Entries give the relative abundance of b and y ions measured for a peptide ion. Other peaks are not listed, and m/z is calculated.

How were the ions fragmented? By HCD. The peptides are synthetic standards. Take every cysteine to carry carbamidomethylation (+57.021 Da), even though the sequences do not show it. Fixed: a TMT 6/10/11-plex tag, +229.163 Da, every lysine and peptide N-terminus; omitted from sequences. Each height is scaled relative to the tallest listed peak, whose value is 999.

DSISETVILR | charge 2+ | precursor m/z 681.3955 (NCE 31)
• (175.119,999) "y1"
• (288.203,100) "y2"
• (345.197,539) "b1"
• (401.287,80) "y3"
• (432.229,320) "b2"
• (500.355,60) "y4"
• (545.313,280) "b3"
• (601.403,430) "y5"
• (632.345,170) "b4"
• (730.446,80) "y6"
• (761.388,470) "b5"
• (817.478,340) "y7"
• (862.436,589) "b6"
• (930.562,180) "y8"
• (961.504,759) "b7"
• (1017.594,579) "y9"
• (1074.588,559) "b8"
• (1187.672,280) "b9"

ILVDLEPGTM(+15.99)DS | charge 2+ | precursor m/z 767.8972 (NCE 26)
• (343.254,10) "b1"
• (368.112,40) "y3"
• (456.338,20) "b2"
• (469.160,10) "y4"
• (555.407,30) "b3"
• (623.234,599) "y6"
• (670.434,60) "b4"
• (752.277,10) "y7"
• (783.518,100) "b5"
• (912.560,999) "b6"
• (1066.635,30) "b8"
• (1167.682,50) "b9"

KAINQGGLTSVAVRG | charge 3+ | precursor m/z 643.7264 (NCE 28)
• (329.736,333) "b2²⁺"
• (386.278,999) "b3²⁺"
• (443.300,666) "b4²⁺"
• (507.329,999) "b5²⁺"
• (535.840,666) "b6²⁺"
• (564.351,666) "b7²⁺"
• (588.346,333) "y6"
• (620.893,666) "b8²⁺"
• (671.416,666) "b9²⁺"
• (689.394,666) "y7"
• (714.932,333) "b10²⁺"
• (916.521,333) "y10"

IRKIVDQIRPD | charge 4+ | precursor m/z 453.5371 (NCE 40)
• (231.098,340) "y2"
• (250.181,50) "b2²⁺"
• (286.209,50) "b3³⁺"
• (323.904,30) "b4³⁺"
• (343.254,110) "b1"
• (356.927,30) "b5³⁺"
• (387.199,110) "y3"
• (395.269,999) "b6³⁺"
• (428.810,20) "b3²⁺"
• (437.955,200) "b7³⁺"
• (475.650,50) "b8³⁺"
• (485.352,20) "b4²⁺"
• (499.355,30) "b2"
• (500.283,90) "y4"
• (534.887,40) "b5²⁺"
• (592.400,160) "b6²⁺"
• (628.341,360) "y5"
• (656.429,120) "b7²⁺"
• (712.971,20) "b8²⁺"
• (743.368,190) "y6"
• (842.437,90) "y7"
• (955.521,30) "y8"

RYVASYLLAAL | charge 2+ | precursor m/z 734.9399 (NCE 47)
• (132.102,490) "y1"
• (203.139,320) "y2"
• (386.271,280) "b1"
• (403.740,999) "b5²⁺"
• (485.271,799) "b6²⁺"
• (541.813,310) "b7²⁺"
• (549.335,80) "b2"
• (598.355,60) "b8²⁺"
• (648.403,70) "b3"
• (719.440,160) "b4"
• (806.472,719) "b5"
• (969.536,809) "b6"
• (1082.620,330) "b7"
• (1083.609,180) "y10"

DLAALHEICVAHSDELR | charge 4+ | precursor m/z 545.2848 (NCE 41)
• (175.119,290) "y1"
• (288.203,390) "y2"
• (345.197,230) "b1"
• (378.685,120) "y6²⁺"
• (414.204,30) "y7²⁺"
• (417.246,300) "y3"
• (425.753,420) "b6²⁺"
• (458.281,350) "b2"
• (489.233,20) "y12³⁺"
• (490.274,839) "b7²⁺"
• (529.318,759) "b3"
• (532.273,130) "y4"
• (543.753,50) "y9²⁺"
• (546.816,200) "b8²⁺"
• (600.355,999) "b4"
• (619.305,549) "y5"
• (626.831,120) "b9²⁺"
• (664.817,10) "y11²⁺"
• (676.366,20) "b10²⁺"
• (711.884,10) "b11²⁺"
• (713.440,629) "b5"
• (733.346,20) "y12²⁺"
• (756.363,290) "y6"
• (827.401,240) "y7"
• (850.498,20) "b6"
• (926.469,80) "y8"
• (979.541,10) "b7"
• (1086.500,90) "y9"
• (1199.584,50) "y10"
• (1328.626,20) "y11"

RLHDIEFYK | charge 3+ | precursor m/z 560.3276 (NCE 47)
• (193.639,90) "b1²⁺"
• (318.711,150) "b3²⁺"
• (376.224,999) "b4²⁺"
• (376.276,420) "y1"
• (386.271,130) "b1"
• (432.766,60) "b5²⁺"
• (497.288,210) "b6²⁺"
• (499.355,40) "b2"
• (539.339,270) "y2"
• (570.822,20) "b7²⁺"
• (636.414,40) "b3"
• (686.407,140) "y3"
• (751.441,150) "b4"
• (815.450,60) "y4"
• (864.525,10) "b5"
• (928.534,20) "y5"
• (993.568,30) "b6"
• (1043.561,10) "y6"

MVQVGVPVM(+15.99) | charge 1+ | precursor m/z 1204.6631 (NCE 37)
• (166.053,60) "y1"
• (265.122,30) "y2"
• (361.211,330) "b1"
• (362.174,70) "y3"
• (460.279,380) "b2"
• (588.338,739) "b3"
• (687.406,310) "b4"
• (744.428,999) "b5"
• (843.496,290) "b6"

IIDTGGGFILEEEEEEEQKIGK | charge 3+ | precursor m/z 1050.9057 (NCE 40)
• (343.254,929) "b1"
• (376.276,210) "y1"
• (433.297,659) "y2"
• (452.323,70) "y4²⁺"
• (456.338,360) "b2"
• (516.352,120) "y5²⁺"
• (546.381,380) "y3"
• (571.365,999) "b3"
• (580.874,90) "y6²⁺"
• (645.395,100) "y7²⁺"
• (672.413,160) "b4"
• (709.916,60) "y8²⁺"
• (729.434,140) "b5"
• (774.438,50) "y9²⁺"
• (786.456,170) "b6"
• (838.959,40) "y10²⁺"
• (843.477,749) "b7"
• (903.480,30) "y11²⁺"
• (903.639,180) "y4"
• (968.002,30) "y12²⁺"
• (990.546,799) "b8"
• (1024.544,50) "y13²⁺"
• (1031.698,110) "y5"
• (1081.086,20) "y14²⁺"
• (1103.630,380) "b9"
• (1154.620,10) "y15²⁺"
• (1160.740,100) "y6"
• (1216.714,130) "b10"
• (1240.152,20) "y18²⁺"
• (1289.783,80) "y7"
• (1303.168,10) "b19²⁺"
• (1345.756,100) "b11"
• (1348.189,10) "y20²⁺"
• (1418.826,60) "y8"
• (1474.799,50) "b12"
• (1547.868,50) "y9"
• (1603.842,30) "b13"
• (1676.911,40) "y10"
• (1732.884,20) "b14"
• (1805.953,40) "y11"
• (1861.927,10) "b15"
• (1934.996,40) "y12"
• (1990.969,20) "b16"

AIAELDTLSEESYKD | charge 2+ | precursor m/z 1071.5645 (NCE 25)
• (301.207,110) "b1"
• (414.291,190) "b2"
• (485.328,130) "b3"
• (491.303,120) "y2"
• (614.371,210) "b4"
• (654.366,60) "y3"
• (727.455,200) "b5"
• (741.398,180) "y4"
• (842.482,490) "b6"
• (870.441,110) "y5"
• (943.530,140) "b7"
• (999.483,100) "y6"
• (1005.046,999) "b14²⁺"
• (1056.614,280) "b8"
• (1086.515,300) "y7"
• (1143.646,70) "b9"
• (1199.599,90) "y8"
• (1272.688,50) "b10"
• (1300.647,380) "y9"
• (1401.731,110) "b11"
• (1415.674,150) "y10"
• (1488.763,40) "b12"
• (1528.758,90) "y11"
• (1657.801,40) "y12"
• (1728.838,90) "y13"

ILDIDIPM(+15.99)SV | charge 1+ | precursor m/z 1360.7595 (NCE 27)
• (343.254,30) "b1"
• (449.206,80) "y4"
• (456.338,40) "b2"
• (562.291,20) "y5"
• (571.365,130) "b3"
• (684.449,90) "b4"
• (799.476,569) "b5"
• (912.560,999) "b6"
• (1009.613,20) "b7"
• (1156.649,30) "b8"
• (1243.681,20) "b9"